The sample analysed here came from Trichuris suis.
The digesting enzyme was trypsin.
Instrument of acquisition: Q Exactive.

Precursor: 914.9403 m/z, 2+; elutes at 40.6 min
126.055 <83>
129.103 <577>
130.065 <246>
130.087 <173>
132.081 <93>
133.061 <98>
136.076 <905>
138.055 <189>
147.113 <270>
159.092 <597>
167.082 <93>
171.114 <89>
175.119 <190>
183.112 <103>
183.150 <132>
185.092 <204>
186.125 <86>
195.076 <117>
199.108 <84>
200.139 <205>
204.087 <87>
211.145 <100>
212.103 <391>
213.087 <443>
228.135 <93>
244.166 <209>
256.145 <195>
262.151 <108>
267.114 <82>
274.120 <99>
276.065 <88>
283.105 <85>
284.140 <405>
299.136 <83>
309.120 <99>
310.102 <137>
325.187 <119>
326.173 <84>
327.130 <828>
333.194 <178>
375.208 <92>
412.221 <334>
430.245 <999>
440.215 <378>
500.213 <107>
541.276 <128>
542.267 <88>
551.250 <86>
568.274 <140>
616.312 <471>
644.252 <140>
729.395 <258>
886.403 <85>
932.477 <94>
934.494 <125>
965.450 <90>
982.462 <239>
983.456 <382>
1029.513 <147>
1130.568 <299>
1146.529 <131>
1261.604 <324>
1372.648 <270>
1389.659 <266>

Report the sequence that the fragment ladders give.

The precursor appears at m/z 914.9403 with charge 2+; its neutral mass is 1827.866 Da.

The y series is read from the C-terminus and starts from water plus a proton (19.018):
y1 147.113: +128.095 = K
y2 333.194: +186.081 = W
y3 430.245: +97.051 = P
y(n) 616.312: +186.067 = a gap (could be W, or A + D, or E + G, in either order)
y(n) 729.395: +113.083 = L/I
y(n) 1029.513: +300.118 = a gap (could be H + Y, or N + W, in either order)
y(n) 1130.568: +101.055 = T
y(n) 1261.604: +131.036 = M
y(n) 1389.659: +128.055 = Q
Between the last y ion and the whole peptide (MH+): 439.21 = a gap, not read here

b ladder as read from the N-terminus, with a proton (1.007) as the base:
b2 213.087: +212.080 = a gap (could be D + P, in either order)
b3 327.130: +114.043 = N
b4 440.215: +113.085 = L/I
b5 568.274: +128.059 = Q

From these steps alone: (212.080 Da)NLQMT(300.118 Da)L(186.067 Da)PWK. Each L may be isoleucine.

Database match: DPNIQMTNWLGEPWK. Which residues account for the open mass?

DP accounts for the 212.080 gap (calc. 212.080).
NW accounts for the 300.118 gap (calc. 300.122).
GE accounts for the 186.067 gap (calc. 186.064).
Peptide mass: 1827.861 Da (calculated).

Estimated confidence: 99%
Marked peaks: y1-H2O 129.103 | y1-NH3 130.087 | y1 147.113 | imm. W 159.092 | internal-LG 171.114 | a2 185.092 | b2-H2O 195.076 | internal-NI-CO 200.139 | internal-PN 212.103 | b2 213.087 | internal-NI 228.135 | internal-PW-CO 256.145 | internal-PW 284.140 | a3 299.136 | b3-H2O 309.120 | b3-NH3 310.102 | internal-PNI 325.187 | b3 327.130 | y2 333.194 | a4 412.221 | y3 430.245 | b4 440.215 | y4-H2O 541.276 | y4-NH3 542.267 | b5-NH3 551.250 | b5 568.274 | y5 616.312 | y6 729.395 | y8 1029.513 | y9 1130.568 | y10 1261.604 | y11-NH3 1372.648 | y11 1389.659